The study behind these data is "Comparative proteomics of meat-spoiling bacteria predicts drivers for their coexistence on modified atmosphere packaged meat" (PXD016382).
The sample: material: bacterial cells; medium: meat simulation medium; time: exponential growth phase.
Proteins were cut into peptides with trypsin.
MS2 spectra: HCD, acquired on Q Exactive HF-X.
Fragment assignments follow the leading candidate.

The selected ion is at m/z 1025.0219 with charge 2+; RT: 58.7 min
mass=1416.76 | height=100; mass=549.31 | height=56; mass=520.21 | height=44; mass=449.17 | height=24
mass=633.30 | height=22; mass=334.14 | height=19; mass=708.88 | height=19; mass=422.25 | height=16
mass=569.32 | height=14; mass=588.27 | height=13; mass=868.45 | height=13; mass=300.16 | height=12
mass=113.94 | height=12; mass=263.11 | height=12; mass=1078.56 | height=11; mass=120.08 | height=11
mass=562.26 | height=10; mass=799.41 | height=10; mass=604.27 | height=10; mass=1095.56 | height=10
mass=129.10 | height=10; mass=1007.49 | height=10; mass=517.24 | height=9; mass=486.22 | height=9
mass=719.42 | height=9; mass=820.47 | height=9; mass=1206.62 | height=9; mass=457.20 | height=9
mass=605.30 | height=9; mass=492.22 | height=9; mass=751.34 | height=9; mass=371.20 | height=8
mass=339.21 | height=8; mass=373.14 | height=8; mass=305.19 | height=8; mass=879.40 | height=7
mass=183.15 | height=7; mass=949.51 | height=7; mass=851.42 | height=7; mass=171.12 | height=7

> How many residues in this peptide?
The peptide has 19 residues.

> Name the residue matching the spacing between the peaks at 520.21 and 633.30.
The observed gap, 113.09, agrees with the residue mass of leucine or isoleucine (L/I), 113.08.

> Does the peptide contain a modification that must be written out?
No, none.

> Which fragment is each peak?
imm F 120.08 | y1-18 129.10 | internal-GL 171.12 | internal-DAL 300.16 | y3 305.19 | b3 334.14 | internal-PIQ 339.21 | internal-IQE 371.20 | b4 449.17 | a5 492.22 | b5 520.21 | y5 549.31 | a6 605.30 | b6 633.30 | y13^2 708.88 | y7 719.42 | y8 820.47 | y9 949.51 | y10 1078.56 | y11 1206.62 | y13 1416.76

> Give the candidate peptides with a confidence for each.
ADFDALPIQEETGLPFASK
Certainty: probable

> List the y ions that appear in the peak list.
y3, y5, y7, y8, y9, y10, y11 and y13.